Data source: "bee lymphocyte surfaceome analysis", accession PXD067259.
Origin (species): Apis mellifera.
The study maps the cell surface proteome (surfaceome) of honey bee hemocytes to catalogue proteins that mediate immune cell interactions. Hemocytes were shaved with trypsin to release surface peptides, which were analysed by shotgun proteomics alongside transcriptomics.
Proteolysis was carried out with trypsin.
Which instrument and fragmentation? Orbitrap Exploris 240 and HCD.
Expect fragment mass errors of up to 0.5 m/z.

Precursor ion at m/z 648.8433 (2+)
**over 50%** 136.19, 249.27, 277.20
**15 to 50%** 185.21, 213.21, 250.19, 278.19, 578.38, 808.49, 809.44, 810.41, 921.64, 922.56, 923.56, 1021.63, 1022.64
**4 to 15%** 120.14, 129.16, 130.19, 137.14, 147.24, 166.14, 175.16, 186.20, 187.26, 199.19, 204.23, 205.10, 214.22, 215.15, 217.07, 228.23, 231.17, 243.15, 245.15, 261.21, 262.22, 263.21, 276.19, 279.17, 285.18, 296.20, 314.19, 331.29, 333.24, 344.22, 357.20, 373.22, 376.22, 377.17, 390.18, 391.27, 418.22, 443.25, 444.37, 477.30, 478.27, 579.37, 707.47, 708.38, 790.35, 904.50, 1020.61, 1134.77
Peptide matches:
#1 YLVLTETSQSR | 99%
Modifications: none
Elemental formula: C56H93N15O20
Theoretical neutral mass: 1295.6721 Da
Precursor mass error: -0.1 ppm
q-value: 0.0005
Protein match: Chitinase-like protein EN03 isoform X1 (LOC413324, A0A7M7IRR6)
Observed mass: 1295.672 Da
Residues the ladder does not order: Y1-L2
Matched peaks: {"y1": 175.16, "y2-17": 245.15, "a2": 249.27, "y2": 262.22, "b2": 277.20, "y3-17": 373.22, "b3": 376.22, "y3": 390.18, "y4": 477.30, "y5": 578.38, "y6": 707.47, "y7-18": 790.35, "y7": 808.49, "y8-17": 904.50, "y8": 921.64, "y9": 1020.61}